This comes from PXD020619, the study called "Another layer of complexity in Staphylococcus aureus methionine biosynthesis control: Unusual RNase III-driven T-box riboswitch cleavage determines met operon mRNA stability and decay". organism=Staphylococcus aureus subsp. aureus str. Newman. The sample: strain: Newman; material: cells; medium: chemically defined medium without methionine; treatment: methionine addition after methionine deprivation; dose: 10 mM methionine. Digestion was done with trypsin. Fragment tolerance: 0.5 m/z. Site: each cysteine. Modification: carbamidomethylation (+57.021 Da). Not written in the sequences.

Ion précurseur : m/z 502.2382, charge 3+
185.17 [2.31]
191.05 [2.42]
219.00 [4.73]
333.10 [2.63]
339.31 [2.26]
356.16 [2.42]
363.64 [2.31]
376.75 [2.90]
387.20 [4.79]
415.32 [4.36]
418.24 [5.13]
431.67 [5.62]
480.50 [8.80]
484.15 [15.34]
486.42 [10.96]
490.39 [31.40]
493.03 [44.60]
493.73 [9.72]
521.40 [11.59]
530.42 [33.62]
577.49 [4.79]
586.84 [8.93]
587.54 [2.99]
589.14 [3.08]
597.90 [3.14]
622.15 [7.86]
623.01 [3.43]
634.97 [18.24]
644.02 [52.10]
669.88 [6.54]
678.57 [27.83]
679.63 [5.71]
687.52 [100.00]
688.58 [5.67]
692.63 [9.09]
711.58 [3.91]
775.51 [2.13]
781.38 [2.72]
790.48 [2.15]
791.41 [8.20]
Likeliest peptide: MSNLGFEHTGFHK
Certainty: confident, 99%
Calculated monoisotopic mass: 1503.6929 Da
Intensity explained: 54%
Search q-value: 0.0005
Residues whose order the peaks leave open: G5-E7, H8-K13
Peak annotations:
y12++: 687.52
y11++: 644.02
y9++: 530.42
y12-H2O++: 678.57
y11-H2O++: 634.97
y9-H2O++: 521.40
y10++: 586.84
b2: 219.00
b3: 333.10
a2: 191.05
y6++: 363.64